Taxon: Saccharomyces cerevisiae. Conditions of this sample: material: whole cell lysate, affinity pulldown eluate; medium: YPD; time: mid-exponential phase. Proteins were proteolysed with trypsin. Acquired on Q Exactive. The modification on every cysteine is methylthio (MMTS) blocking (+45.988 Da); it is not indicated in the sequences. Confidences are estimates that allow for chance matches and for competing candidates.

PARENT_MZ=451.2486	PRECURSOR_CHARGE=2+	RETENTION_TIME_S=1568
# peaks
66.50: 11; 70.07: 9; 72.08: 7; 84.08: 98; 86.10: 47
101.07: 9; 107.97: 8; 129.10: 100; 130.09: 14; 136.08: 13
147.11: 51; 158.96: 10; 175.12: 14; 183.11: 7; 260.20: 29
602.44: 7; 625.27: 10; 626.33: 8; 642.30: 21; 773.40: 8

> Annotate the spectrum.
84.08 K-NH3 immonium
86.10 L/I immonium
129.10 y1-H2O
130.09 y1-NH3
147.11 y1
260.20 y2
625.27 b5-NH3
626.33 y5
642.30 b5
773.40 y6

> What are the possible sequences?
- KFNHDIK (firm, 99%)